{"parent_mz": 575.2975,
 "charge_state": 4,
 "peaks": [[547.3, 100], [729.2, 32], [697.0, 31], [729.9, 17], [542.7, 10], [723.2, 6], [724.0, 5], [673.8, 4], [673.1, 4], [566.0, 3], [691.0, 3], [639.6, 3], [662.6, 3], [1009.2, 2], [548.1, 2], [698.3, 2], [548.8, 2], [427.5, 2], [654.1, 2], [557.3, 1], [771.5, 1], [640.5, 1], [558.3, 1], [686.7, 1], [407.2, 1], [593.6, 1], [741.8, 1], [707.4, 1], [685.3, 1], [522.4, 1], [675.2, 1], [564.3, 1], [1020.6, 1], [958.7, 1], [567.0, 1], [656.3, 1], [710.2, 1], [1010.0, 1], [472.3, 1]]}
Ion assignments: y12²⁺ at 698.3; y17³⁺ at 639.6; y18²⁺ at 1009.2; y18³⁺ at 673.1; y19³⁺ at 697.0; y20³⁺ at 729.2; y14-NH3³⁺ or y14-H2O³⁺ at 542.7
Ranking:
1) IPATSDATFDKLLAFGKDMEK, probability 0.99
Calculated mass: 2297.1613 Da | Explained intensity: 33% | Backbone bonds with an ion: 5 of 20 | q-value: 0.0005 | Order taken from the database: S5-F9, D10-K21

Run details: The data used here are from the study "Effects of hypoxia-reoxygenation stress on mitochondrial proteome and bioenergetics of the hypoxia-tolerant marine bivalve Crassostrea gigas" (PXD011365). The origin of the sample is Magallana gigas. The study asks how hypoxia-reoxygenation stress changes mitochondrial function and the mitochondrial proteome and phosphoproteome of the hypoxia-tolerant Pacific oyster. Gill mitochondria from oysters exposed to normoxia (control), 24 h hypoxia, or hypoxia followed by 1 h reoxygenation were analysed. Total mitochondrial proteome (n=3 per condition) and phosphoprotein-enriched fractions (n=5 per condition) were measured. Conditions of this sample: material: gill mitochondria; extract: phosphoprotein-enriched mitochondrial proteins. For digestion, trypsin was used. The fragment scans are low resolution (about ±0.5 m/z).